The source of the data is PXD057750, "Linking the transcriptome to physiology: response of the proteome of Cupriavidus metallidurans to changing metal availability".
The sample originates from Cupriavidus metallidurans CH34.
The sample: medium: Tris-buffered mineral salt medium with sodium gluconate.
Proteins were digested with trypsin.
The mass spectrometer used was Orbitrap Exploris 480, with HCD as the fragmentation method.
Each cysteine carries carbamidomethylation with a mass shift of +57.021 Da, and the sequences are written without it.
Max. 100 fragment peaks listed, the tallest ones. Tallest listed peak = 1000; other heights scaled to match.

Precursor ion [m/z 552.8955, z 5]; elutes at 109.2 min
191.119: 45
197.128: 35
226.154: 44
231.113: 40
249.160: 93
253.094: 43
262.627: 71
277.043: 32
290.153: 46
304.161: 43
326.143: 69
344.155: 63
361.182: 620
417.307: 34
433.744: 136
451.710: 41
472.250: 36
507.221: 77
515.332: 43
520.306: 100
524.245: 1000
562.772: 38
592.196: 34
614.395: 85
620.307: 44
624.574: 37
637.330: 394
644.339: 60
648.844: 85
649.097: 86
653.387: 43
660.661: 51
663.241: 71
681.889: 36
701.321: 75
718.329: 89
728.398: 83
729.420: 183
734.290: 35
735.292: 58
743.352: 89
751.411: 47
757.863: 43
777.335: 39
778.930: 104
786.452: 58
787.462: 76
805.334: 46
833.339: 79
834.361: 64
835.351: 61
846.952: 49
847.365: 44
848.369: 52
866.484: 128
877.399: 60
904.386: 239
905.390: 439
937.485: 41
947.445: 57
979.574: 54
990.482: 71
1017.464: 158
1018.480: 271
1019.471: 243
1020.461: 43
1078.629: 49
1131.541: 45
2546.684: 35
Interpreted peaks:
515.33: y(4)
614.40: y(5) +V
729.42: y(6) +D
866.48: y(7) +H
433.74: y(7)++
979.57: y(8) +L
1078.63: y(9) +V
653.39: y(12)++ +GGI
846.95: y(15)++ +HSY
Call: APPKEM[Oxidation]IDAVHSYGGIVLHDVINIR (confidence 90%)
Elemental formula: C123H198N34O36S
Calculated mass: 2759.4429 Da
Error: -0.6 ppm
Matched intensity: 11%
Cleavages seen: 8 of 24
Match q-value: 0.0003
From protein: 2-nitropropane dioxygenase (nppD, Q1LRW8)
Location: 115-139
Taxon: Cupriavidus metallidurans
Observed mass: 2759.441 Da
Order taken from the database: A1-V10, H11-Y13, G14-I16, I22-R25